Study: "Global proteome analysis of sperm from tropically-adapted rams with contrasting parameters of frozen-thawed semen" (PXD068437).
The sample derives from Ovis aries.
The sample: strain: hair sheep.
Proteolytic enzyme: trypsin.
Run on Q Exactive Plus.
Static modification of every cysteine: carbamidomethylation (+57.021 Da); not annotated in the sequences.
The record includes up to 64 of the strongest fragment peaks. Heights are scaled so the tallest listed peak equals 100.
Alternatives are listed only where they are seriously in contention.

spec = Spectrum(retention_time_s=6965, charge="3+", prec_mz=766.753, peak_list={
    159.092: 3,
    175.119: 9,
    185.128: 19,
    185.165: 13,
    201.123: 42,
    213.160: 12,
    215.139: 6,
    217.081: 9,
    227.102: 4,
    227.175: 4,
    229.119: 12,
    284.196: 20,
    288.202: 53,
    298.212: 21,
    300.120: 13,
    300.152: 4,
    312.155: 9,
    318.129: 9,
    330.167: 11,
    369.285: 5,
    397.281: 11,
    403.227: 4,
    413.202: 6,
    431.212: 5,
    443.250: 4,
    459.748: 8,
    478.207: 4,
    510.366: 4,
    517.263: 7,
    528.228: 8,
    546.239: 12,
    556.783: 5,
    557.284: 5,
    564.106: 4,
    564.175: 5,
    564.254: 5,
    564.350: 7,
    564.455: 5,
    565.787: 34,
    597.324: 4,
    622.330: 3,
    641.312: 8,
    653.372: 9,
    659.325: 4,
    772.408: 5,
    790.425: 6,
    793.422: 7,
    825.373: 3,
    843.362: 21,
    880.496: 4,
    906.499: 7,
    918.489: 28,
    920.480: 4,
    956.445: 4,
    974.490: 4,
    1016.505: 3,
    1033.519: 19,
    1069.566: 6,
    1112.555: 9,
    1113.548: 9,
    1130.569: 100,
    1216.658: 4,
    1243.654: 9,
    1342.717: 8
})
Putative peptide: DITDTLLAIVIPN[+0.9840]GAHHLDLR - 98%
Modified residues: deamidation on N13
Calculated mass: 2297.2379 Da
Share of listed intensity explained: 83%
Cleavages seen: 15 of 20
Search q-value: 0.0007
Residues the ladder does not order: D1-I2, D4-T5, A8-I9, G14-A15, H17-L18
Fragment annotation:
175.119 y1
185.128 int(LA)
185.165 int(IV-CO)
201.123 a2
213.160 int(IV)
215.139 int(IT)
217.081 int(TD)
227.175 int(LL)
229.119 b2
284.196 int(AIV)
288.202 y2
298.212 int(LLA)
300.120 int(TDT-H2O)
312.155 b3-H2O
318.129 int(TDT)
330.167 b3
397.281 int(LAIV)
403.227 y3
431.212 int(ITDT)
443.250 int(DTLL)
459.748 y8 2+
478.207 int(PN[+0.9840]GAH)
517.263 y9 2+
528.228 b5-H2O
546.239 b5
556.783 y10-H2O 2+
557.284 y10-H2O 2+ M+1
565.787 y10 2+
622.330 y11 2+
641.312 b6-H2O
653.372 y5
659.325 b6
772.408 b7
790.425 y6
918.489 y8
1033.519 y9
1112.555 y10-H2O
1113.548 y10-NH3
1130.569 y10
1243.654 y11
1342.717 y12